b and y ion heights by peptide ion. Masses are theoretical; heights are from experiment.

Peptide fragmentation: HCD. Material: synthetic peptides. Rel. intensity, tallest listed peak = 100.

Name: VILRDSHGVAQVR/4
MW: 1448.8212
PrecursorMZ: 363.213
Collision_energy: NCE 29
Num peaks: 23
175.119 15 y1+
213.160 4 b2+
237.145 1 y4++
274.187 14 y2+
274.492 2 b7+++
293.500 1 b8+++
383.720 8 y7++
402.246 17 y3+
411.235 5 b7++
413.230 54 y11+++
427.236 17 y8++
439.746 31 b8++
450.925 100 y12+++
473.283 70 y4+
484.749 2 y9++
489.280 7 b9++
524.799 3 b10++
562.800 4 y10++
572.352 18 y5+
597.372 1 b5+
619.342 11 y11++
629.373 58 y6+
684.404 2 b6+

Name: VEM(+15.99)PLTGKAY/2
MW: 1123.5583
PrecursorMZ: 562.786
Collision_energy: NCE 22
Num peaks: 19
182.081 8 y1+
229.118 20 b2+
253.118 8 y2+
375.213 2 y7++
376.154 44 b3+
438.235 10 y4+
448.731 58 y8++
472.250 13 b9++
513.252 10 y9++
539.282 13 y5+
586.291 6 b5+
652.366 3 y6+
687.338 5 b6+
744.360 1 b7+
749.419 100 y7+
872.455 4 b8+
896.455 23 y8+
943.492 8 b9+
1025.497 3 y9+

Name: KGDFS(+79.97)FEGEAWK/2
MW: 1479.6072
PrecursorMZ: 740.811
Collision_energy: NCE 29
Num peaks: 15
147.113 100 y1+
186.124 13 b2+
301.151 31 b3+
333.192 71 y2+
404.229 43 y3+
448.219 13 b4+
590.293 37 y5+
719.336 26 y6+
866.404 30 y7+
891.328 12 b7+
1033.403 16 y8+
1077.392 24 b9+
1148.430 42 b10+
1334.509 14 b11+
1352.520 11 y11+

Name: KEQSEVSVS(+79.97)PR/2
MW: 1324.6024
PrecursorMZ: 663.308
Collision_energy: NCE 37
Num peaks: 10
175.119 29 y1+
258.145 11 b2+
272.172 100 y2+
386.203 9 b3+
473.235 5 b4+
602.278 6 b5+
625.271 9 y5+
701.346 6 b6+
788.378 4 b7+
940.414 6 y8+

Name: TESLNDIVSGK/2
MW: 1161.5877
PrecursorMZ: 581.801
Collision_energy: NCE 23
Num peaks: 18
204.134 6 y2+
231.098 70 b2+
291.166 17 y3+
318.130 12 b3+
390.235 9 y4+
431.214 3 b4+
466.756 3 y9++
503.319 4 y5+
531.277 2 y10++
545.257 2 b5+
618.346 6 y6+
660.284 2 b6+
732.389 24 y7+
773.368 2 b7+
845.473 12 y8+
872.436 3 b8+
932.505 100 y9+
1061.547 2 y10+

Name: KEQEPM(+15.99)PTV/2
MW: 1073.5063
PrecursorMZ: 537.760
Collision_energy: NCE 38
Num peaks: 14
118.086 8 y1+
219.134 32 y2+
258.145 9 b2+
306.653 17 b5++
316.187 72 y3+
380.171 4 b6++
386.203 14 b3+
463.222 4 y4+
479.221 6 b8++
515.246 100 b4+
560.275 6 y5+
612.299 19 b5+
759.334 57 b6+
957.435 1 b8+

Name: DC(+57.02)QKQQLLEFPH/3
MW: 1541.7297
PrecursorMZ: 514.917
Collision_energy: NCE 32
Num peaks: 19
156.077 58 y1+
253.130 100 y2+
276.065 19 b2+
321.666 4 y5++
330.642 10 b5++
394.671 13 b6++
400.198 22 y3+
404.123 7 b3+
451.213 5 b7++
529.241 26 y4+
532.218 4 b4+
570.314 6 y9++
634.343 2 y10++
642.325 34 y5+
660.277 12 b5+
755.409 9 y6+
788.336 18 b6+
901.420 5 b7+
1011.526 1 y8+

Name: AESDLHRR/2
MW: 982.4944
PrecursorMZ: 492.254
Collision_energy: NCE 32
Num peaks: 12
175.119 60 y1+
201.087 29 b2+
291.185 100 y4++
331.220 5 y2+
348.699 5 y5++
392.215 59 y6++
403.146 9 b4+
456.736 8 y7++
468.279 7 y3+
653.289 5 b6+
783.422 4 y6+
809.390 17 b7+

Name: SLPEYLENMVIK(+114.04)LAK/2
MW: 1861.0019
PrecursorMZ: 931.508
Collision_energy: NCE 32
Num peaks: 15
147.113 11 y1+
218.150 17 y2+
331.234 23 y3+
573.372 42 y4+
686.456 29 y5+
785.524 27 y6+
822.937 14 b13++
831.450 100 y13++
916.565 18 y7+
1030.608 53 y8+
1159.650 73 y9+
1272.734 49 y10+
1435.798 37 y11+
1564.840 11 y12+
1661.893 13 y13+

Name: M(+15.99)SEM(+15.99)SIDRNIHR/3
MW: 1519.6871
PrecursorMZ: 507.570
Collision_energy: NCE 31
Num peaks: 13
175.119 33 y1+
235.075 16 b2+
312.178 11 y2+
348.207 26 y5++
364.117 8 b3+
405.720 28 y6++
462.262 20 y7++
505.778 100 y8++
511.153 2 b4+
539.305 7 y4+
579.296 67 y9++
643.817 68 y10++
687.333 68 y11++

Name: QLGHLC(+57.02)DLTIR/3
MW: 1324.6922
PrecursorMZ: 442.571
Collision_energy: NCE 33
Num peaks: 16
175.119 59 y1+
195.129 3 y3++
242.150 2 b2+
275.161 3 b5++
288.203 33 y2+
389.200 4 y6++
389.251 100 y3+
436.230 1 b4+
445.742 1 y7++
502.335 46 y4+
514.271 11 y8++
542.782 11 y9++
549.314 11 b5+
617.362 41 y5+
777.392 43 y6+
890.476 21 y7+

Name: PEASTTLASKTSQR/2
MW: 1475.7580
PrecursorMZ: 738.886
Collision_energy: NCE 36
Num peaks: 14
175.119 27 y1+
227.103 93 b2+
298.140 60 b3+
385.172 12 b4+
590.320 11 y11++
619.352 16 y5+
706.384 72 y6+
777.421 100 y7+
890.505 70 y8+
991.553 74 y9+
1092.601 43 y10+
1179.633 44 y11+
1250.670 73 y12+
1379.713 15 y13+

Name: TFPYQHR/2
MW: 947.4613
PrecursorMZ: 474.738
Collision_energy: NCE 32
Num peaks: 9
175.119 13 y1+
249.123 8 b2+
302.154 2 y4++
312.178 6 y2+
350.680 61 y5++
424.214 2 y6++
440.236 21 y3+
603.300 31 y4+
700.353 100 y5+

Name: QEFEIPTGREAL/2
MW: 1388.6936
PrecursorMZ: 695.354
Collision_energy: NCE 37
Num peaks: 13
258.108 11 b2+
372.206 3 y7++
405.177 6 b3+
534.219 4 b4+
545.304 4 y5+
629.807 1 b11++
631.325 1 y11++
646.352 6 y6+
743.405 100 y7+
856.489 16 y8+
985.531 10 y9+
1132.600 17 y10+
1261.642 2 y11+